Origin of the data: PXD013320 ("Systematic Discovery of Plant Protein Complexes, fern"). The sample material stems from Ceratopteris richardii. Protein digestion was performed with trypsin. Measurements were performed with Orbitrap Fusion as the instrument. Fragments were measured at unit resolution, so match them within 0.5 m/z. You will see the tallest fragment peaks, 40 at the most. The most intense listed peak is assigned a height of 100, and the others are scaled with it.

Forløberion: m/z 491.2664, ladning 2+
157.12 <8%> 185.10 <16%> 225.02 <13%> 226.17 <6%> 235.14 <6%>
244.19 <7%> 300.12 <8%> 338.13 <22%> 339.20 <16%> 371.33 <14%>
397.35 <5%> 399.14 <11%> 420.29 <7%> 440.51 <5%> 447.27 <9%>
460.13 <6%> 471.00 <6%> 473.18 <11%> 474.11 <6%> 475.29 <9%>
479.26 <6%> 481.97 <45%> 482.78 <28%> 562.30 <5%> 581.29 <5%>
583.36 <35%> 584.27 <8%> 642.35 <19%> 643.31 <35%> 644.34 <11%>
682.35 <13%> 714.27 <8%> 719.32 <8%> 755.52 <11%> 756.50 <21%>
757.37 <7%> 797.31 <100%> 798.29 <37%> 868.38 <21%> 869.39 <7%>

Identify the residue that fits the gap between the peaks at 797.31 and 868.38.
The two peaks differ by 71.07; this matches alanine (A), residue mass 71.04.

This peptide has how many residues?
9 amino acid residues.

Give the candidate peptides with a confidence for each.
IADVYSVSK (very high, 99%)

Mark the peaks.
- 420.29: y4
- 583.36: y5
- 682.35: y6
- 797.31: y7
- 868.38: y8
- 185.10: b2
- 300.12: b3
- 562.30: b5
- 157.12: a2
- 399.14: b4 or y7 2+
- 481.97: precursor-H2O 2+
- 584.27: y5 iso1
- 798.29: y7 iso1
- 869.39: y8 iso1

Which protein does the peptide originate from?
Ferredoxin--nitrite reductase, chloroplastic (KP509_19G051000, A0A8T2SM98), residues 459 to 467.

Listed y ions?
y4, y5, y6, y7 and y8.

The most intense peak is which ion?
At m/z 797.31 the ion is y7, which denotes the last 7 residues (DVYSVSK), charge 1+.